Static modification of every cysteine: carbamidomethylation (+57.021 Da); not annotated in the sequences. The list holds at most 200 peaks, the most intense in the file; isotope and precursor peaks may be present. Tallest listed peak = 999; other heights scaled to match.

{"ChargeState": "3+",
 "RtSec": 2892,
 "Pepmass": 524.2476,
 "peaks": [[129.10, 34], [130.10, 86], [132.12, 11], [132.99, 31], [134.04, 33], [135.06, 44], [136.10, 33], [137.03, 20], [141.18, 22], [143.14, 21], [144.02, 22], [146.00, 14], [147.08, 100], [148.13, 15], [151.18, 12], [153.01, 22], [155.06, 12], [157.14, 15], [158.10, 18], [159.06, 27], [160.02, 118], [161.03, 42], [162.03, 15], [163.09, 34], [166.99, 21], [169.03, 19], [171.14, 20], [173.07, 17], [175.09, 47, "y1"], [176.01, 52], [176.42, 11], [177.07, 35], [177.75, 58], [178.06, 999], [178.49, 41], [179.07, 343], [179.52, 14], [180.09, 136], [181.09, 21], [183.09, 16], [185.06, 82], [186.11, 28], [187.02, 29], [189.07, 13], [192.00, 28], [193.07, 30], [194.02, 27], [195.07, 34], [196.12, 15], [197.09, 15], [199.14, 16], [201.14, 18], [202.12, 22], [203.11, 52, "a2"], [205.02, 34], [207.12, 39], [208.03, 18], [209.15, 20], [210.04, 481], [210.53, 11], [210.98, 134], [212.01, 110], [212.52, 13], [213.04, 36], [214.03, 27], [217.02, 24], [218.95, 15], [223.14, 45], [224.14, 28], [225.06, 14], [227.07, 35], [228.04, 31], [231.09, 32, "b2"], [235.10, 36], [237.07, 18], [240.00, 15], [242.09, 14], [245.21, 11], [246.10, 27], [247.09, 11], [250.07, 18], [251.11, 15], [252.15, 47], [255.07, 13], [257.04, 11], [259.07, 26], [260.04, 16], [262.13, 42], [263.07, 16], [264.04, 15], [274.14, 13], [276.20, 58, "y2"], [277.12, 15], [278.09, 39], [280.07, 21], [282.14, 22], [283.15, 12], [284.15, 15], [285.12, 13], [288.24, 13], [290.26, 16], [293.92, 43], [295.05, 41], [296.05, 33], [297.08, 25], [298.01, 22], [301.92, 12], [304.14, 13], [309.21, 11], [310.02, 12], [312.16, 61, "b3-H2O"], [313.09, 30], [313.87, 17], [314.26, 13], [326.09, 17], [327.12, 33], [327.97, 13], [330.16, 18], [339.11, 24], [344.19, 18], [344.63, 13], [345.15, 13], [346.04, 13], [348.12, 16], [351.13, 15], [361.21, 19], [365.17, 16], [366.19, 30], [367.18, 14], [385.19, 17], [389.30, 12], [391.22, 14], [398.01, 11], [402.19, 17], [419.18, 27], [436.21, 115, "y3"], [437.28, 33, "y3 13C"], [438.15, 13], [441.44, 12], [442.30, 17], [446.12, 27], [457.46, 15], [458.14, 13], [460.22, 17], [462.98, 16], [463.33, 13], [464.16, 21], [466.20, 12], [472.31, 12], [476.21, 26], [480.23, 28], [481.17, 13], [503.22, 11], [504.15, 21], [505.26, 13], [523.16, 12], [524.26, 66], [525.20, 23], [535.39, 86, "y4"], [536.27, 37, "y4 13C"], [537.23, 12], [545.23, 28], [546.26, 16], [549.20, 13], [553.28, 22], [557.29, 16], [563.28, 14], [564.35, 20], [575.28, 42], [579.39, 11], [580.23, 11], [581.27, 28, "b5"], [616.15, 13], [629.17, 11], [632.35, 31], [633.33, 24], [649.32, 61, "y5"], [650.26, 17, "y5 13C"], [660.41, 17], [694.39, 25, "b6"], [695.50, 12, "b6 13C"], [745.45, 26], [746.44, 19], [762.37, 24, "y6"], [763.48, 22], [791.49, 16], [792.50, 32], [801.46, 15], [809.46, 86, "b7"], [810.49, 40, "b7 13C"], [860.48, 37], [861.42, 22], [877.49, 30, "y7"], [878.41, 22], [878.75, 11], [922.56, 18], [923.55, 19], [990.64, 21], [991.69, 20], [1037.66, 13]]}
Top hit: DDVNHLDLNVCTR
Posterior probability: 99%
Lower-ranked matches: n/a
Mods: only the fixed ones | Formula: C63H103N21O24S | Theoretical neutral mass: 1569.7206 Da | Mass error: +0.3 ppm | Backbone bonds with an ion: 9 of 12 | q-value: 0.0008 | Neutral mass: 1569.721 Da

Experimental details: Protease used: trypsin. Fragmentation mode: HCD. Fragment tolerance: 0.5 m/z.